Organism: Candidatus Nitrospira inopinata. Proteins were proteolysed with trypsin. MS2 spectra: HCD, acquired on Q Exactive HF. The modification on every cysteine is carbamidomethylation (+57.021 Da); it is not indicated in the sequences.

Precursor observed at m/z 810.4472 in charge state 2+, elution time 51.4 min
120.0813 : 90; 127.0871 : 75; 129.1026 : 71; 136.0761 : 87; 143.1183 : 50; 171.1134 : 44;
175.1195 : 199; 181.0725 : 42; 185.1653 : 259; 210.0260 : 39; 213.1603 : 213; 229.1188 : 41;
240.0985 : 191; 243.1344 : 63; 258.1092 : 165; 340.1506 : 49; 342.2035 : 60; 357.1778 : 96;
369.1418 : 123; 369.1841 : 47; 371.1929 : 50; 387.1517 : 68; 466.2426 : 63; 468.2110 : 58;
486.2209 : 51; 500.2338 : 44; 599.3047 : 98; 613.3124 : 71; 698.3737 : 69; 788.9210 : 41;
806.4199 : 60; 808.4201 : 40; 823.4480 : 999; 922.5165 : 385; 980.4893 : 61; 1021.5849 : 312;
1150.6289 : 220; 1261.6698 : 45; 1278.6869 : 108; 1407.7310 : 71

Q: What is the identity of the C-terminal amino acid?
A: That is arginine (R).

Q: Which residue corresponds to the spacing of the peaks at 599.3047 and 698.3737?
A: The gap is 99.0690, which matches valine (V), residue mass 99.0684.

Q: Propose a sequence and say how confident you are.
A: VLEQEVVPLFYQR (99%)

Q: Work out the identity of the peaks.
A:
175.1195 y1
466.2426 y3
613.3124 y4
823.4480 y6
922.5165 y7
1021.5849 y8
1150.6289 y9
1278.6869 y10
1407.7310 y11
213.1603 b2
342.2035 b3
599.3047 b5
698.3737 b6
806.4199 y6-NH3
1261.6698 y10-NH3
185.1653 a2
229.1188 internal EV
240.0985 internal EQ-H2O
243.1344 internal LE
258.1092 internal EQ
357.1778 internal QEV
369.1418 internal EQE-H2O
371.1929 internal LEQ
387.1517 internal EQE
486.2209 internal EQEV
500.2338 internal LEQE
120.0813 Imm-F
136.0761 Imm-Y

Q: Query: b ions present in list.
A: b2, b3, b5 and b6.

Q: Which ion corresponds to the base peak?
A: m/z 823.4480 = y6; the last 6 residues (PLFYQR), charge 1+.

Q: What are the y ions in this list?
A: y1, y3, y4, y6, y7, y8, y9, y10 and y11.

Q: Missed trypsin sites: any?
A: No.